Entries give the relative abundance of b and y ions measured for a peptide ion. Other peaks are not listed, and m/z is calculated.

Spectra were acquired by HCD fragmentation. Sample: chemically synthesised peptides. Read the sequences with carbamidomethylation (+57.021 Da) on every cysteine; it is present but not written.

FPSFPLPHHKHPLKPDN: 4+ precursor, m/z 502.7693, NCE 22
m=133.061 i=61 (y1)
m=245.128 i=27 (b2)
m=332.160 i=6 (b3)
m=342.190 i=57 (y6²⁺)
m=345.140 i=6 (y3)
m=410.719 i=10 (y7²⁺)
m=440.570 i=14 (y11³⁺)
m=442.568 i=8 (b11³⁺)
m=462.242 i=4 (b8²⁺)
m=473.235 i=8 (y4)
m=479.229 i=10 (b4)
m=510.616 i=51 (y13³⁺)
m=543.296 i=8 (y9²⁺)
m=559.639 i=14 (y14³⁺)
m=576.282 i=8 (b5)
m=588.650 i=100 (y15³⁺)
m=594.819 i=10 (b10²⁺)
m=611.826 i=4 (y10²⁺)
m=621.000 i=98 (y16³⁺)
m=626.005 i=8 (b16³⁺)
m=660.352 i=31 (y11²⁺)
m=663.349 i=8 (b11²⁺)
m=683.372 i=8 (y6)
m=689.366 i=8 (b6)
m=765.420 i=20 (y13²⁺)
m=786.419 i=6 (b7)

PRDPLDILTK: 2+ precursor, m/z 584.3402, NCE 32
m=147.113 i=55 (y1)
m=248.160 i=73 (y2)
m=254.161 i=12 (b2)
m=347.680 i=21 (b6²⁺)
m=361.245 i=17 (y3)
m=369.188 i=19 (b3)
m=404.222 i=8 (b7²⁺)
m=460.764 i=5 (b8²⁺)
m=474.329 i=23 (y4)
m=511.287 i=10 (b9²⁺)
m=579.325 i=5 (b5)
m=694.352 i=100 (b6)
m=799.492 i=10 (y7)
m=807.436 i=66 (b7)
m=914.519 i=5 (y8)
m=920.520 i=64 (b8)
m=1021.568 i=16 (b9)

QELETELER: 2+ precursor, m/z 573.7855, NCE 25
m=175.119 i=16 (y1)
m=258.108 i=30 (b2)
m=304.162 i=13 (y2)
m=371.193 i=9 (b3)
m=417.246 i=23 (y3)
m=445.235 i=13 (y7²⁺)
m=546.288 i=29 (y4)
m=647.336 i=100 (y5)
m=776.378 i=63 (y6)
m=889.463 i=66 (y7)
m=1018.505 i=9 (y8)

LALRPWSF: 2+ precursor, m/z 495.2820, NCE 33
m=166.086 i=50 (y1)
m=185.128 i=24 (b2)
m=253.118 i=21 (y2)
m=412.742 i=4 (b7²⁺)
m=439.198 i=2 (y3)
m=454.314 i=17 (b4)
m=536.250 i=10 (y4)
m=551.366 i=3 (b5)
m=692.352 i=15 (y5)
m=737.446 i=19 (b6)
m=805.436 i=100 (y6)
m=824.478 i=19 (b7)
m=876.473 i=74 (y7)